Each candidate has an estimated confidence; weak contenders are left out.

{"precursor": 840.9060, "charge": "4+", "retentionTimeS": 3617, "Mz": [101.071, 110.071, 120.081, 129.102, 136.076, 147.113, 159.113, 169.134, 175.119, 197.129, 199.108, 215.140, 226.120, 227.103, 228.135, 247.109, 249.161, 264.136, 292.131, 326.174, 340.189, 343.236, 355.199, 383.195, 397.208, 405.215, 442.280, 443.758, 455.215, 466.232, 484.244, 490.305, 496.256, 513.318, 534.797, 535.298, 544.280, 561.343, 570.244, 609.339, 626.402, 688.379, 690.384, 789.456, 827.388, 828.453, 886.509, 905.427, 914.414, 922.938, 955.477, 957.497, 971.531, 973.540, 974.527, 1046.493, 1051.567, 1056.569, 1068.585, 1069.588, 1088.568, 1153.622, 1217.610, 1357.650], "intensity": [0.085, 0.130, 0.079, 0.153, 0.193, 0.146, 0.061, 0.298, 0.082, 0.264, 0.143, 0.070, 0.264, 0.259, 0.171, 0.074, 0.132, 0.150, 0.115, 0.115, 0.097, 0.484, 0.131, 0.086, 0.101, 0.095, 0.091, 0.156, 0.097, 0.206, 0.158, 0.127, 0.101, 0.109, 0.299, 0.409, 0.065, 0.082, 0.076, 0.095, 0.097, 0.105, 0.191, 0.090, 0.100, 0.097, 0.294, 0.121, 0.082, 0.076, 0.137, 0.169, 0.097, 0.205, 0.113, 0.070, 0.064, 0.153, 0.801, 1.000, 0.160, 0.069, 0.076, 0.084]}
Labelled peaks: 147.113 (y1+ +K), 343.236 (y3+ +PV), 490.305 (y4+ +F), 561.343 (y5+ +A), 690.384 (y6+ +E), 789.456 (y7+ +V), 886.509 (y8+ +P), 443.758 (y8++), 973.540 (y9+ +S), 1088.568 (y10+ +N[+0.9840]), 1217.610 (y11+ +E), 129.102 (y1-H2O+), 226.120 (b3-H2O+), 326.174 (internal PVE), 340.189 (internal LPE), 355.199 (internal KPE), 397.208 (internal PVEA), 405.215 (internal QYL), 455.215 (internal PELD), 544.280 (internal PVEAF), 570.244 (internal PELDD), 101.071 (imm Q), 120.081 (imm F), 136.076 (imm Y)
Likeliest peptide: GSVQYLPELDDEKKPEDAEEN[+0.9840]SPVEAFPVK (90%)
Modifications: deamidation on N21
Monoisotopic mass: 3359.5933 Da
Matched intensity: 34%
Protein match: Fetuin-B (FETUB, A0A6J2CI66)
Position in protein: 300-329
Observed mass: 3359.595 Da

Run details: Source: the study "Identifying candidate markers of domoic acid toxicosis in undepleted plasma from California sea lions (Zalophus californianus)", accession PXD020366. Taxon: Zalophus californianus. The sample: material: plasma, undepleted. The peptides result from digestion with trypsin. Measurements were performed with Orbitrap Fusion Lumos as the instrument.